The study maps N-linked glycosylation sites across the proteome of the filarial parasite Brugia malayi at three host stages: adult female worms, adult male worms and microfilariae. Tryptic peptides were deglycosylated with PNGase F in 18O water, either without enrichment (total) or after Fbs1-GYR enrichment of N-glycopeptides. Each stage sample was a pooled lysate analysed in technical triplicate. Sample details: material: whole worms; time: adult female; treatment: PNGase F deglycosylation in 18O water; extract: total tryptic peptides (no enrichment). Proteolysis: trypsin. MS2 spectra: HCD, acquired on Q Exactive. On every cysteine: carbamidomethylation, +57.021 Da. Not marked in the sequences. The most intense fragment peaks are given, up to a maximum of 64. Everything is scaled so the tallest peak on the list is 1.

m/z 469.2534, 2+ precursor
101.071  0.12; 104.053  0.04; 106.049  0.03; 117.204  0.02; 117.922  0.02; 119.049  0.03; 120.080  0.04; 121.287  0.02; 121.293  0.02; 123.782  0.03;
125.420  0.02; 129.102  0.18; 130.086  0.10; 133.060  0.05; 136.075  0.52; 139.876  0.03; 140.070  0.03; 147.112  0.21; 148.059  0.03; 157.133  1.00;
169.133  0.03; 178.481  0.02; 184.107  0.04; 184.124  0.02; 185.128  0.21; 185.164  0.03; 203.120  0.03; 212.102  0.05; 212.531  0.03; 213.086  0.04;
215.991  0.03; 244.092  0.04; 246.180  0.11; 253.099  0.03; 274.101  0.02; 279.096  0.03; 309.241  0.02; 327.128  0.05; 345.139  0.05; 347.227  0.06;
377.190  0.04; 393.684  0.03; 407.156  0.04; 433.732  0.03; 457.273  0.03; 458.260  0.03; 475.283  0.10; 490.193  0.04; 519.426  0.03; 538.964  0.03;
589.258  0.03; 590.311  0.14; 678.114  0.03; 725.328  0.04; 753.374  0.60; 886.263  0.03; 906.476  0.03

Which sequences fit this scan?
ALYDQTVK (confident)

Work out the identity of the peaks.
y1 147.112
y2 246.180
y3 347.227
y4 475.283
y5 590.311
y6 753.374
y6++ 377.190
y7++ 433.732
b2 185.128
y1-H2O 129.102
y1-NH3 130.086
y4-H2O 457.273
y4-NH3 458.260
a2 157.133
internal DQ 244.092
internal YD 279.096
internal DQT-H2O 327.128
internal DQT 345.139
internal YDQ 407.156
imm Q 101.071
imm Y 136.075